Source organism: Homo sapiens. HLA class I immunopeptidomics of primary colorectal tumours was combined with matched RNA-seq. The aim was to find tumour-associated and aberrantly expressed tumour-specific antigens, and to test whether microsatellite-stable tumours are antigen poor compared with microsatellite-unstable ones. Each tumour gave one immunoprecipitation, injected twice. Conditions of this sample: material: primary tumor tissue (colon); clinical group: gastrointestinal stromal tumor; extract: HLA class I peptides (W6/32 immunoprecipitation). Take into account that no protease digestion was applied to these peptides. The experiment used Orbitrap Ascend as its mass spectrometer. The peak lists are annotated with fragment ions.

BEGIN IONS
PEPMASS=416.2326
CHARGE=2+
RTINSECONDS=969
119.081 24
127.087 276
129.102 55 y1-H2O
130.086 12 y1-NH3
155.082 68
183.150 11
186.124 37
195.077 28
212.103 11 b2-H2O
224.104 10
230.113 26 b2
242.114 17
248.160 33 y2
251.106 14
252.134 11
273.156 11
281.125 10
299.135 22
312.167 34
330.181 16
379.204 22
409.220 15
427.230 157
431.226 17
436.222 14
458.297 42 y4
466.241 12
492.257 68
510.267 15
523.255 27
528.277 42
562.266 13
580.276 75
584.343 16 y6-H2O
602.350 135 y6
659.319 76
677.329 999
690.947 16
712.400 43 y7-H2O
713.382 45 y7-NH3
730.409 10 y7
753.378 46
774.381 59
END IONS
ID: TQGSPITK
Probability correct: 90%
Next best: none in contention
Formula: C35H62N10O13; Monoisotopic mass: 830.4498 Da; Precursor error: +1.0 ppm; Matched intensity: 16%; Protein's organism: Homo sapiens; Precursor neutral mass: 830.451 Da; Residues whose order the peaks leave open: G3-S4, P5-I6, T7-K8
Likely also present: GPPGSGKTM/2 at m/z 416.21, with 155.082 is b2 | 251.106 is y2 | 252.134 is b3 | 379.204 is y3 | 436.222 is y4 | 523.255 is y5 | 580.276 is y6 | 677.329 is y7 | 774.381 is y8